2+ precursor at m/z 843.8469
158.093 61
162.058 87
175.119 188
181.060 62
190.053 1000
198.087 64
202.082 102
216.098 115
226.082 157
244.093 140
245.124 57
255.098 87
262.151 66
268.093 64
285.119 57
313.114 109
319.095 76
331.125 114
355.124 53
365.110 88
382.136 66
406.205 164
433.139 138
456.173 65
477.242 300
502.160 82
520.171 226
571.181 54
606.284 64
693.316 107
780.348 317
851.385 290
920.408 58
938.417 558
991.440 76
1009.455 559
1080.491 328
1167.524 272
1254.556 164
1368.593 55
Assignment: (ac)-M(ox)ENSSAASASSEAGSSR, 99%
Mods: acetylation on the N-terminus and oxidation on M1; Calculated monoisotopic mass: 1685.6799 Da; Bond coverage: 15 of 16; Precursor neutral mass: 1685.679 Da
Fragment assignments:
b1: 190.053
y11: 1009.455
y10: 938.417
y12: 1080.491
y8: 780.348
y5: 477.242
y9: 851.385
y13: 1167.524
b4: 520.171
y1: 175.119
y4: 406.205
y14: 1254.556
int EN-H2O: 226.082
int EN: 244.093
b3: 433.139
int AGS: 216.098
int ENS: 331.125
int ENS-H2O: 313.114
y7: 693.316
int NS: 202.082
a1: 162.058
b2-CH4SO: 255.098
b4-H2O: 502.160
b2: 319.095
y11-H2O: 991.440
y2: 262.151
b4-CH4SO: 456.173
int AGS-H2O: 198.087
y6: 606.284
y1-NH3: 158.093
y10-H2O: 920.408
y2-NH3: 245.124
y15: 1368.593

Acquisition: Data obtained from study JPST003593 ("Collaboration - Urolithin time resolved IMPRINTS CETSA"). Organism(s): Homo sapiens. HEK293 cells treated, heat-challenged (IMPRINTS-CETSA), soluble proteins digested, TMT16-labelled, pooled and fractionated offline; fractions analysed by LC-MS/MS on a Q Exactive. The sample: strain: HEK293; material: cells; fraction: 8. The proteins had been digested by trypsin. Acquired on Q Exactive with HCD.